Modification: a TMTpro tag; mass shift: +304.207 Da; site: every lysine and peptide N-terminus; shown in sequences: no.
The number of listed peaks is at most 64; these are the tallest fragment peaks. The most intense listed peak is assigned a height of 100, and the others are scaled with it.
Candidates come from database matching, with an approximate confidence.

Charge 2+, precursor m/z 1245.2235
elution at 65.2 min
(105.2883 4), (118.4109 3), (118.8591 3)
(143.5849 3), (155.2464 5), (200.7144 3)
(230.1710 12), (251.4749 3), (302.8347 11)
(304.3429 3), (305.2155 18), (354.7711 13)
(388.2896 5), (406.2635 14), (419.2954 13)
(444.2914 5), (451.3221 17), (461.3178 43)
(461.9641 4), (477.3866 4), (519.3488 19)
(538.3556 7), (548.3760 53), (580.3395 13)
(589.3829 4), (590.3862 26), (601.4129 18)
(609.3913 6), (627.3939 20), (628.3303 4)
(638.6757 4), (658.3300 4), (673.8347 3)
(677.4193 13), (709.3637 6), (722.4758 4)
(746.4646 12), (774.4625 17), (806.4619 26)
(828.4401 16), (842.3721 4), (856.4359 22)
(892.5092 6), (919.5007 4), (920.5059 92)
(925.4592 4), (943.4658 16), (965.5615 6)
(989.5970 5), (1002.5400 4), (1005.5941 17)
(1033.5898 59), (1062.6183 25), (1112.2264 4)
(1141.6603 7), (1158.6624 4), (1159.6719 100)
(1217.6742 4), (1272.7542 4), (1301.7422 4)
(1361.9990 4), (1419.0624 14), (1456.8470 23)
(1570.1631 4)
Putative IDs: {"TLASENIPSLPPGGELASK": 0.90}
Modified residues: only the fixed ones | Chemical formula: C98[13C]14H187N23[15N]4O35 | Mass error: +11.7 ppm | Source protein: Protein phosphatase 1A (Ppm1a, P49443) | Location: 336-354 | Species: Mus musculus
Labelled peaks:
(105.2883 4) (none), (118.4109 3) (none), (118.8591 3) (none)
(143.5849 3) (none), (155.2464 5) (none), (200.7144 3) (none)
(230.1710 12) (none), (251.4749 3) (none), (302.8347 11) (none)
(304.3429 3) (none), (305.2155 18) (intact tag), (354.7711 13) (none)
(388.2896 5) (none), (406.2635 14) (b1), (419.2954 13) (none)
(444.2914 5) (none), (451.3221 17) (y1), (461.3178 43) (none)
(461.9641 4) (none), (477.3866 4) (none), (519.3488 19) (b2)
(538.3556 7) (y2), (548.3760 53) (none), (580.3395 13) (y9^2+)
(589.3829 4) (none), (590.3862 26) (b3), (601.4129 18) (none)
(609.3913 6) (y3), (627.3939 20) (none), (628.3303 4) (none)
(638.6757 4) (none), (658.3300 4) (none), (673.8347 3) (none)
(677.4193 13) (b4), (709.3637 6) (none), (722.4758 4) (y4)
(746.4646 12) (none), (774.4625 17) (none), (806.4619 26) (b5)
(828.4401 16) (none), (842.3721 4) (none), (856.4359 22) (none)
(892.5092 6) (a6), (919.5007 4) (none), (920.5059 92) (b6)
(925.4592 4) (none), (943.4658 16) (none), (965.5615 6) (y7)
(989.5970 5) (none), (1002.5400 4) (none), (1005.5941 17) (a7)
(1033.5898 59) (b7), (1062.6183 25) (y8), (1112.2264 4) (none)
(1141.6603 7) (y9-H2O), (1158.6624 4) (none), (1159.6719 100) (y9)
(1217.6742 4) (b9), (1272.7542 4) (y10), (1301.7422 4) (none)
(1361.9990 4) (none), (1419.0624 14) (none), (1456.8470 23) (y12)
(1570.1631 4) (none)

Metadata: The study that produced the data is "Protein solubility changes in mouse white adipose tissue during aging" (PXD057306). Species of origin: Mus musculus. The sample: run type: fraction series; material: white adipose tissue; fraction: basic pH reverse phase fraction 34. Enzymatic digestion was performed using trypsin. The spectra come from Q Exactive HF, and fragmentation was by HCD.